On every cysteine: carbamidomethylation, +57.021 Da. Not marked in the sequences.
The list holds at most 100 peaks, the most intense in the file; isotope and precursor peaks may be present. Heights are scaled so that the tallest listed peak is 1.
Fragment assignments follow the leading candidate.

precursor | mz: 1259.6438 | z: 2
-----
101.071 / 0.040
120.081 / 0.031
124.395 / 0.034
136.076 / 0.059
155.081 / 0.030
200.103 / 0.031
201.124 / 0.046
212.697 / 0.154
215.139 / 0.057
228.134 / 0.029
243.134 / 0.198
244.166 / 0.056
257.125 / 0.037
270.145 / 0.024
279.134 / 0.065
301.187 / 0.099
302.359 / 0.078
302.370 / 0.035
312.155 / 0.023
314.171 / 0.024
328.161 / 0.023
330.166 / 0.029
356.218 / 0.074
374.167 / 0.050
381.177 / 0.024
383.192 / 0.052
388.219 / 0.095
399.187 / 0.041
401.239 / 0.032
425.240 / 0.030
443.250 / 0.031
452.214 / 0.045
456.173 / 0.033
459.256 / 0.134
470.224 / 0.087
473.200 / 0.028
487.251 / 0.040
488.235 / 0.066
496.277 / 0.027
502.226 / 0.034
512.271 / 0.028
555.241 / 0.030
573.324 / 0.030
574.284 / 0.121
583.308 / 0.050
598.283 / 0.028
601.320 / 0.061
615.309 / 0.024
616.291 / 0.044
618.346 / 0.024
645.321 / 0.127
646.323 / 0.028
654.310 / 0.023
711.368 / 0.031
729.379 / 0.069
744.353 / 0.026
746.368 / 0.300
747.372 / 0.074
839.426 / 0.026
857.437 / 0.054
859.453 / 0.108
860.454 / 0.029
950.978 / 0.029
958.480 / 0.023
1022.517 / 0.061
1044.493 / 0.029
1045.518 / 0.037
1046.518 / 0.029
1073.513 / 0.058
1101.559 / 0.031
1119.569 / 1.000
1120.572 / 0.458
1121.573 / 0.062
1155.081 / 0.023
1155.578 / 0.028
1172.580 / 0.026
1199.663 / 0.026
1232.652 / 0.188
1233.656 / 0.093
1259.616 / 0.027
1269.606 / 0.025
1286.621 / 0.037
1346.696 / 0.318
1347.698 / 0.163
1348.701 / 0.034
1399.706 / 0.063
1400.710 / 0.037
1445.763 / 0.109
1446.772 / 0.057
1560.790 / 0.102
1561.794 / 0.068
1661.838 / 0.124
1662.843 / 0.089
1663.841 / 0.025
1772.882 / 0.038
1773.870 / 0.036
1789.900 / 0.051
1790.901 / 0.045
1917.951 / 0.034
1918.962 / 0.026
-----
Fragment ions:
mz,ion
244.166,y2
301.187,y3
388.219,y4
459.256,y5
574.284,y6
645.321,y7
746.368,y8
859.453,y9
1022.517,y10
1119.569,y11
1232.652,y12
1346.696,y13
1445.763,y14
1560.790,y15
1661.838,y16
1789.900,y17
1917.951,y18
243.134,b2
356.218,b3
443.250,b4
601.320,b6
729.379,b7
857.437,b8
958.480,b9
1073.513,b10
1172.580,b11
1286.621,b12
1399.706,b13
1101.559,y11-H2O
425.240,b4-H2O
512.271,b5-H2O
583.308,b6-H2O
711.368,b7-H2O
839.426,b8-H2O
1269.606,b12-NH3
215.139,a2
573.324,a6
1045.518,a10
155.081,internal GP
200.103,internal AQ
201.124,internal LS
228.134,internal NL
257.125,internal QQ
312.155,internal ELS-H2O
328.161,internal AQQ
330.166,internal ELS
374.167,internal SSAQ
473.200,internal QQTD
101.071,immonium Q
136.076,immonium Y
646.323,y7 iso1
747.372,y8 iso1
860.454,y9 iso1
1046.518,a10 iso1
1120.572,y11 iso1
1121.573,y11 iso2
1233.656,y12 iso1
1347.698,y13 iso1
1348.701,y13 iso2
1400.710,b13 iso1
1446.772,y14 iso1
1561.794,y15 iso1
1662.843,y16 iso1
1663.841,y16 iso2
1790.901,y17 iso1
1918.962,y18 iso1
Possible identities:
1. IELSSAQQTDVNLPYITADASGPK, 0.99
PTMs: none; Formula: C109H176N28O40; Error: +5.2 ppm; Matched intensity: 81%; Bonds covered: 20 of 23; Order not shown by the fragments: I1-E2, S5-A6, P23-K24

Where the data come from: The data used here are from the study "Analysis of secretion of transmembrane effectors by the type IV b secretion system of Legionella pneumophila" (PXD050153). Taxonomy: Legionella pneumophila. Sucrose gradient membrane fractionation into 12 fractions, optional 8 M urea extraction, SDS-PAGE, in-gel trypsin/chymotrypsin digestion; Easy-nLC 1200 reversed phase 57 or 87 min gradient, Q Exactive HF data-dependent HCD. The digestion used trypsin. Precursor fragmentation: HCD.